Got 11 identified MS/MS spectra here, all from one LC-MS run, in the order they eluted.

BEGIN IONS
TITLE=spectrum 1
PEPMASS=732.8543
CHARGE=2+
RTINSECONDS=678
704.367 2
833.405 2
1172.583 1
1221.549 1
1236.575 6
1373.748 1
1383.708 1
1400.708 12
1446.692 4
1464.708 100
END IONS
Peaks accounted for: 704.367 (y6) | 833.405 (y7) | 1236.575 (y11) | 1221.549 (b11) | 1464.708 (prec)
Suggested sequence: VEAGM[+15.9949]KEPFDTPK (90%)
Elemental formula: C64H101N15O22S | Theoretical neutral mass: 1463.6966 Da | Share of listed intensity explained: 85% | Backbone bonds with an ion: 4 of 12 | Order not shown by the fragments: V1-E2, A3-K6, P8-T11, P12-K13

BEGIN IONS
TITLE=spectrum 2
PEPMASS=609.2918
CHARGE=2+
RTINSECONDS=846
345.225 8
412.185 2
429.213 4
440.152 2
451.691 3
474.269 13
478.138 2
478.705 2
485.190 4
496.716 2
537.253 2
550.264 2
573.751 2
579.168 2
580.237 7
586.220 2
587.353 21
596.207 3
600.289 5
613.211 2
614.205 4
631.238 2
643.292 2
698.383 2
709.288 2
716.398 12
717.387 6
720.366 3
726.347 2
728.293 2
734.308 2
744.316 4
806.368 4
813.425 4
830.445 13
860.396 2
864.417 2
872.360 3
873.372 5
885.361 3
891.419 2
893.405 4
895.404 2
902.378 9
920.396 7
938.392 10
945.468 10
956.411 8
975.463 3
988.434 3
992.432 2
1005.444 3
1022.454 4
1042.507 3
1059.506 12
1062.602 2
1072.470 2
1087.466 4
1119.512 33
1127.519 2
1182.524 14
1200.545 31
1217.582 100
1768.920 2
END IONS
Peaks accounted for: 345.225 (y3) | 474.269 (y4) | 587.353 (y5) | 716.398 (y6) | 830.445 (y7) | 945.468 (y8) | 1059.506 (y9) | 631.238 (b6) | 744.316 (b7) | 873.372 (b8) | 698.383 (y6-H2O) | 813.425 (y7-NH3) | 550.264 (y10-NH3++) | 613.211 (b6-H2O) | 614.205 (b6-NH3) | 600.289 (prec-H2O++) | 1217.582 (prec)
Suggested sequence: TGNDNELEGIR (99%)
Elemental formula: C48H80N16O21 | Theoretical neutral mass: 1216.5684 Da | Share of listed intensity explained: 50% | Backbone bonds with an ion: 7 of 10 | Order not shown by the fragments: T1-G2, G9-R11

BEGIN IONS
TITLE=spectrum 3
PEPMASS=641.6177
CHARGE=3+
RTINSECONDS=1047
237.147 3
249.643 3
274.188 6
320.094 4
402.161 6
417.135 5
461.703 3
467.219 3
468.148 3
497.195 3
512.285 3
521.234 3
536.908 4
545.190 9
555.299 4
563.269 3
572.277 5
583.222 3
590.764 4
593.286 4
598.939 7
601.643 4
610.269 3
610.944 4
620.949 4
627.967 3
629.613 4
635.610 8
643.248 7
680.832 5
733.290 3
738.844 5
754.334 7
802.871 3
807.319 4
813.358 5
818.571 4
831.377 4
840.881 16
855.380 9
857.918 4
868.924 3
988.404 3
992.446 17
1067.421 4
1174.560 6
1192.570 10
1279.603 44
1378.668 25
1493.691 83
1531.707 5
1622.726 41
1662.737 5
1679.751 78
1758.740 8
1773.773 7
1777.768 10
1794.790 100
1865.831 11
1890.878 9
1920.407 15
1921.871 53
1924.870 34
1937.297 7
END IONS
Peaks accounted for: 274.188 (y2) | 754.334 (y6) | 855.380 (y7) | 992.446 (y8) | 1192.570 (y10) | 1279.603 (y11) | 1378.668 (y12) | 1493.691 (y13) | 1622.726 (y14) | 1679.751 (y15) | 1794.790 (y16) | 1865.831 (y17) | 545.190 (b6) | 1174.560 (y10-H2O) | 680.832 (y12-H2O++) | 738.844 (y13-NH3++) | 802.871 (y14-H2O++) | 1662.737 (y15-NH3) | 831.377 (y15-H2O++) | 1777.768 (y16-NH3) | 635.610 (prec-H2O+++)
Suggested sequence: GADGEDVSSLHTYSDDVR (99%)
Elemental formula: C78H119N23O34 | Theoretical neutral mass: 1921.8290 Da | Share of listed intensity explained: 63% | Backbone bonds with an ion: 12 of 17 | Order not shown by the fragments: S9-L10, Y13-D16, V17-R18

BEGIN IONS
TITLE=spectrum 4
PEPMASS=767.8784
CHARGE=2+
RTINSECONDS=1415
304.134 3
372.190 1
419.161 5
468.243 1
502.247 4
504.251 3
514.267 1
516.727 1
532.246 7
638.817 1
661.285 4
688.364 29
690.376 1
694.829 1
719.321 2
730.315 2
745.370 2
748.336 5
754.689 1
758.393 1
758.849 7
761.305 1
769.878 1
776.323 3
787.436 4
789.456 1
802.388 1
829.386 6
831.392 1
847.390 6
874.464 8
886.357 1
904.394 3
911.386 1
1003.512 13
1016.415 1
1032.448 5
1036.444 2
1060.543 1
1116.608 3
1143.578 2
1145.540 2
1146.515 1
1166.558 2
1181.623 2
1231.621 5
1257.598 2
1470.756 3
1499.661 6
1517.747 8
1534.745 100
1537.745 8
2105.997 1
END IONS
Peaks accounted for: 688.364 (y6) | 787.436 (y7) | 874.464 (y8) | 1003.512 (y9) | 1116.608 (y10) | 1231.621 (y11) | 304.134 (b3) | 419.161 (b4) | 532.246 (b5) | 661.285 (b6) | 847.390 (b8) | 730.315 (b7-H2O) | 829.386 (b8-H2O) | 504.251 (a5) | 1534.745 (prec)
Suggested sequence: M[+15.9949]GVDIESVPSTEVR (90%)
Elemental formula: C63H107N17O25S | Theoretical neutral mass: 1533.7345 Da | Share of listed intensity explained: 68% | Backbone bonds with an ion: 6 of 13 | Order not shown by the fragments: M1-V3, P9-R14

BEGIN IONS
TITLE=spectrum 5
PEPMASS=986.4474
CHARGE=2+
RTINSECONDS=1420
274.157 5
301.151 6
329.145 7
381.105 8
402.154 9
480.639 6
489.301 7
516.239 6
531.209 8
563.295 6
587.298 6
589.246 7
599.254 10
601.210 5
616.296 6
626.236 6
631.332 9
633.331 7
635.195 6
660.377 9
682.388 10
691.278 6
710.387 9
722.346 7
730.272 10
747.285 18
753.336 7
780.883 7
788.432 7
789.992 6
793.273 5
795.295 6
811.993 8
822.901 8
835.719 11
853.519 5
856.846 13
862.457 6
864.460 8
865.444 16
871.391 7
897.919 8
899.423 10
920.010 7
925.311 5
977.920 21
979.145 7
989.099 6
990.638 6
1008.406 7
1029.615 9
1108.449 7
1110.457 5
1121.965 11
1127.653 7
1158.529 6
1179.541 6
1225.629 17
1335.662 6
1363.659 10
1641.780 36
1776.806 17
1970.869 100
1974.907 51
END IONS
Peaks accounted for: 489.301 (y4) | 864.460 (y7) | 1225.629 (y10) | 531.209 (b5) | 747.285 (b7) | 1108.449 (b10) | 730.272 (b7-NH3) | 977.920 (prec-NH3++)
Suggested sequence: DSEAQTDPYTPDYTIQK (90%)
Elemental formula: C85H126N20O34 | Theoretical neutral mass: 1970.8745 Da | Share of listed intensity explained: 14% | Backbone bonds with an ion: 4 of 16 | Order not shown by the fragments: D1-Q5, T6-D7, P8-T10, P11-Y13, T14-K17

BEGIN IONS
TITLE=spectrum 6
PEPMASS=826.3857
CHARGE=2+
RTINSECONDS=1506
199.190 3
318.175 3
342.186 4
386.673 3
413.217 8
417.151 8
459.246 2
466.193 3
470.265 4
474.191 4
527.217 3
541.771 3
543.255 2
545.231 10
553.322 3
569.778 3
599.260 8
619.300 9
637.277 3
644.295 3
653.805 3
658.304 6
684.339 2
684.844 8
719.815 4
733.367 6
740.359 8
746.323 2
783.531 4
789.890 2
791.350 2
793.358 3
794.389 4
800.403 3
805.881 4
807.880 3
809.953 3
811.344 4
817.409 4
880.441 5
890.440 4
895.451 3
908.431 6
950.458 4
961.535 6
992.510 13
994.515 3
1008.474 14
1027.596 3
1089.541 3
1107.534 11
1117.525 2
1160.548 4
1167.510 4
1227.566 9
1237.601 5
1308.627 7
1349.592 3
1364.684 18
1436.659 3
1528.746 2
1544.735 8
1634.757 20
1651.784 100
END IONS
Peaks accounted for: 733.367 (y6) | 1008.474 (y8) | 1107.534 (y9) | 653.805 (y12++) | 474.191 (b5) | 545.231 (b6) | 644.295 (b7) | 1089.541 (y9-H2O) | 1160.548 (y10-H2O) | 527.217 (b6-H2O)
Suggested sequence: TDEAGAVQM[+15.9949]AAEWTR (90%)
Elemental formula: C68H106N20O26S | Theoretical neutral mass: 1650.7308 Da | Share of listed intensity explained: 14% | Backbone bonds with an ion: 5 of 14 | Species: Phytophthora nicotianae | Order not shown by the fragments: T1-E3, A4-G5, Q8-M9, A10-R15

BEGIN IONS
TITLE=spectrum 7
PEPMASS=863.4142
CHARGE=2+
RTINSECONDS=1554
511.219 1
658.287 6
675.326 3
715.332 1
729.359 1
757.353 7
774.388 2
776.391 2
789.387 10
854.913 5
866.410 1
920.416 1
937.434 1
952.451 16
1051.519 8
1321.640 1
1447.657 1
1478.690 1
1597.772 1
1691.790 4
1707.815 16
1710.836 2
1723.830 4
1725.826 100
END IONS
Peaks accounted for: 789.387 (y8) | 952.451 (y9) | 1051.519 (y10) | 1597.772 (y15) | 774.388 (b7) | 937.434 (b8) | 715.332 (y7-NH3) | 511.219 (b5-NH3) | 658.287 (b6-NH3) | 757.353 (b7-NH3) | 920.416 (b8-NH3) | 854.913 (prec-NH3++) | 1725.826 (prec)
Suggested sequence: QIGDNFVYGGDTAVNR (90%)
Elemental formula: C74H112N22O26 | Theoretical neutral mass: 1724.8118 Da | Share of listed intensity explained: 81% | Backbone bonds with an ion: 4 of 15 | Order not shown by the fragments: I2-F6, G9-R16

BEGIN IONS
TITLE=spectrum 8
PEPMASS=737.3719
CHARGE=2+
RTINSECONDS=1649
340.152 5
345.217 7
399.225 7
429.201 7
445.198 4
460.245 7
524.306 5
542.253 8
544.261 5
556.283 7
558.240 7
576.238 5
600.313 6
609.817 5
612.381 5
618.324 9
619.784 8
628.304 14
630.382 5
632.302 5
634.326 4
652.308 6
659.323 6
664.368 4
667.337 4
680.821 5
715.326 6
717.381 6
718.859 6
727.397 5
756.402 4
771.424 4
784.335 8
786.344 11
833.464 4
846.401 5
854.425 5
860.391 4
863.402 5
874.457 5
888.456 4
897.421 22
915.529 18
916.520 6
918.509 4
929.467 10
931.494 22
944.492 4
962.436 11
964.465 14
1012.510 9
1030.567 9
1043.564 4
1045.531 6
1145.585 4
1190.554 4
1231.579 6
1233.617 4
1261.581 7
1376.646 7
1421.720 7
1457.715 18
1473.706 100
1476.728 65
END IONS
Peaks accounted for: 345.217 (y3) | 460.245 (y4) | 962.436 (y8) | 1190.554 (y10) | 1261.581 (y11) | 399.225 (b4)
Suggested sequence: VIADLDNC[+57.0215]LDPTK (90%)
Elemental formula: C62H104N16O23S | Theoretical neutral mass: 1472.7181 Da | Share of listed intensity explained: 7% | Backbone bonds with an ion: 6 of 12 | Order not shown by the fragments: V1-I2, D6-L9, P11-K13

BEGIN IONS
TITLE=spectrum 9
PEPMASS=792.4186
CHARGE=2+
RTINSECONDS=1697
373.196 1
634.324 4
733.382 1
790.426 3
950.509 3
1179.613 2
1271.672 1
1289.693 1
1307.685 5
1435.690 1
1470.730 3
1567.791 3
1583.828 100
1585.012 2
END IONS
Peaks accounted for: 634.324 (y5) | 790.426 (y6) | 1179.613 (y9) | 1307.685 (y10) | 1470.730 (y11) | 950.509 (b7) | 1583.828 (prec)
Suggested sequence: LYQEFIRPFQDK (90%)
Elemental formula: C75H110N18O20 | Theoretical neutral mass: 1582.8144 Da | Share of listed intensity explained: 92% | Backbone bonds with an ion: 5 of 11 | Order not shown by the fragments: E4-I6, P8-K12

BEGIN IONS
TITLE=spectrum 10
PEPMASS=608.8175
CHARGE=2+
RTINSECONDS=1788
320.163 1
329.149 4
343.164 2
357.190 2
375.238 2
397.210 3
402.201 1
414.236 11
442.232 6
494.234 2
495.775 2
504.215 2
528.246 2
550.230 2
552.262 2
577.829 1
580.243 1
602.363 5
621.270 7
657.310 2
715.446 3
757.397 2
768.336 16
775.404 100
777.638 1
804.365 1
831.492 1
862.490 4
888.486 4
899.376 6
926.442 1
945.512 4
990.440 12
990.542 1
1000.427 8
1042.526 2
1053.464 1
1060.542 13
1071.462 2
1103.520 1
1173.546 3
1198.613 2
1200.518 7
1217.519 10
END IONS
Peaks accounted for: 494.234 (y4) | 775.404 (y7) | 888.486 (y8) | 945.512 (y9) | 1060.542 (y10) | 329.149 (b4) | 442.232 (b5) | 757.397 (y7-H2O) | 1042.526 (y10-H2O) | 414.236 (a5) | 397.210 (int(PALD))
Suggested sequence: GVDGIPALDMTK (90%)
Elemental formula: C52H89N13O18S | Theoretical neutral mass: 1215.6169 Da | Share of listed intensity explained: 56% | Backbone bonds with an ion: 5 of 11 | Order not shown by the fragments: G1-V2, P6-L8, D9-K12
Probably mixed in: FATMFAEMDR, 2+, precursor 609.77. Ions: 320.163 (b3) | 550.230 (y4) | 621.270 (y5) | 768.336 (y6) | 899.376 (y7) | 1000.427 (y8) | 1071.462 (y9)

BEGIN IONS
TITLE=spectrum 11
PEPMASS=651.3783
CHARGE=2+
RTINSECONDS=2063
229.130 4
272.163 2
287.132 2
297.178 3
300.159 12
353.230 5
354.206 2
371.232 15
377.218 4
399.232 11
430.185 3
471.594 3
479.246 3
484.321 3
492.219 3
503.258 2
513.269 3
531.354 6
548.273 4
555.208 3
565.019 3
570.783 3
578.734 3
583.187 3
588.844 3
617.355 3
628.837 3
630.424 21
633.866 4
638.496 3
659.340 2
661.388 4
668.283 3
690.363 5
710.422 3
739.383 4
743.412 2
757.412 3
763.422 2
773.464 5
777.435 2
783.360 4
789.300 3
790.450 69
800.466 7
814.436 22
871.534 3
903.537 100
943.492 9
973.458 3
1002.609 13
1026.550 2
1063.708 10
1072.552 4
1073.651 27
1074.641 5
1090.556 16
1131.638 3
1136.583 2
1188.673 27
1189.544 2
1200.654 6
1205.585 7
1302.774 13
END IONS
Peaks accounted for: 531.354 (y5) | 630.424 (y6) | 790.450 (y7) | 903.537 (y8) | 1002.609 (y9) | 1073.651 (y10) | 1188.673 (y11) | 300.159 (b3) | 399.232 (b4) | 272.163 (a3) | 371.232 (a4)
Suggested sequence: LDAVIC[+57.0215]VGTLIK (99%)
Elemental formula: C58H104N14O17S | Theoretical neutral mass: 1300.7425 Da | Share of listed intensity explained: 57% | Backbone bonds with an ion: 7 of 11 | Order not shown by the fragments: G8-K12

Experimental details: Taxonomy: Phytophthora nicotianae. Flagella and cell bodies separated, membrane proteins enriched (Mem-PER kit), SDS-PAGE gel bands trypsin-digested, C18 desalted; nanoElute C18 Aurora column, timsTOF Pro, positive DDA-PASEF, PEAKS label-free quantification. Conditions of this sample: material: zoospore flagella membrane fraction; time: zoospore stage; medium: V8 liquid medium, then 2% water agar for 7 days, zoospores released in water; extract: membrane-enriched (Mem-PER), SDS-PAGE gel band in-gel tryptic digest. The peptides come from proteins digested with trypsin. Source instrument: timsTOF Pro.